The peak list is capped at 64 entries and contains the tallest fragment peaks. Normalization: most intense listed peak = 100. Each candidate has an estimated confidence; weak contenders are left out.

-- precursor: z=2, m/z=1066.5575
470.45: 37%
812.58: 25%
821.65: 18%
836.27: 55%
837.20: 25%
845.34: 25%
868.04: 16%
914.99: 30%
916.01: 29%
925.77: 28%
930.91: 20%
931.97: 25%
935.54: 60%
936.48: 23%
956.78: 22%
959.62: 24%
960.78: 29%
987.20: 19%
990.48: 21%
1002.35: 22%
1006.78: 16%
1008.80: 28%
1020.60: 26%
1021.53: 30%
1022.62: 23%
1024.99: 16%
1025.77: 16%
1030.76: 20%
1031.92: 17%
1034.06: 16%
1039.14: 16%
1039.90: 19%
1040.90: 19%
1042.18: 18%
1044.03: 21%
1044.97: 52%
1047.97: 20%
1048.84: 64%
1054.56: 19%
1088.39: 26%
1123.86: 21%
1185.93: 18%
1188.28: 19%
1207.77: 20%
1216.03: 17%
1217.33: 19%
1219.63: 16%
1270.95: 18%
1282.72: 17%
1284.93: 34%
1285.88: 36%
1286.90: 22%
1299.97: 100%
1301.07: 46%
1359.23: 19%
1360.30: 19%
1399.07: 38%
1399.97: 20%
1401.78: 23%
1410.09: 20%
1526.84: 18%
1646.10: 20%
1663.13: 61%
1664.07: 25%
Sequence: IDDVYQVNLM[Oxidation]LDNLPVVR
Estimated confidence: 90%
Mods: oxidation on M10 | Calculated mass: 2131.0983 Da | Error: +1.0 ppm | Bond coverage: 7 of 17 | Neutral mass: 2131.100 Da | Order not shown by the fragments: I1-Y5, L9-M10, D12-L14, P15-R18
Ions assigned: 1299.97 [y11]; 1663.13 [b14]; 1301.07 [y11 iso1]; 1399.07 [y12]; 470.45 [y4]; 925.77 [y8]; 812.58 [y7]; 1664.07 [b14 iso1]; 1207.77 [b10]; 1646.10 [b14-NH3]; 1399.97 [y12 iso1]; 1185.93 [y10]; 1526.84 [y13]

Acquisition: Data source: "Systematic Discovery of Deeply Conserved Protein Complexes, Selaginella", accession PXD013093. The analysed material came from Selaginella moellendorffii. The proteins were cleaved with trypsin. Instrument: Orbitrap Fusion Lumos. Fragments were measured at unit resolution, so match them within 0.5 m/z.